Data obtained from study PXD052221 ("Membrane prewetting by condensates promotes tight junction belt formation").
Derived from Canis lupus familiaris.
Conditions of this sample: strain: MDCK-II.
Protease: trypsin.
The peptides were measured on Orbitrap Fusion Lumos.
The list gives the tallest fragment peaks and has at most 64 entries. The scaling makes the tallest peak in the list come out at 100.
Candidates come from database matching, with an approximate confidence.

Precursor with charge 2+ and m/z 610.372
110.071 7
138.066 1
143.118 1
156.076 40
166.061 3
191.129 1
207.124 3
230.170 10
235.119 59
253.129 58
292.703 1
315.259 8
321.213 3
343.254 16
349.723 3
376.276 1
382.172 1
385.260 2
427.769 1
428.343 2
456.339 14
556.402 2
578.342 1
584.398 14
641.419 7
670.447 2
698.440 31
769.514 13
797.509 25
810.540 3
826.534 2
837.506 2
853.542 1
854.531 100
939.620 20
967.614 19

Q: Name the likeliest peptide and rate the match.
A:
* [TMT6plex]-ILQGGVGIPH, probability 0.99

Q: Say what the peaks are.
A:
m/z 110.071: imm(H)
m/z 138.066: y1-18
m/z 156.076: y1
m/z 230.170: whole tag
m/z 235.119: y2-18
m/z 253.129: y2
m/z 315.259: a1
m/z 343.254: b1
m/z 428.343: a2
m/z 456.339: b2
m/z 556.402: a3
m/z 584.398: b3
m/z 641.419: b4
m/z 670.447: a5
m/z 698.440: b5
m/z 769.514: a6
m/z 797.509: b6
m/z 826.534: a7
m/z 837.506: b7-17
m/z 854.531: b7
m/z 939.620: a8
m/z 967.614: b8

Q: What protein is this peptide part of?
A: Casein kinase I isoform alpha (CSNK1A1, A0A8C0M1G2), residues 66 to 75.

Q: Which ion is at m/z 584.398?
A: Identity of m/z 584.398: b3 - the first 3 residues (ILQ), charge 1+.

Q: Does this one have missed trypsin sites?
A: No missed cleavages.

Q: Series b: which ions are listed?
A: b1, b2, b3, b4, b5, b6, b7 and b8.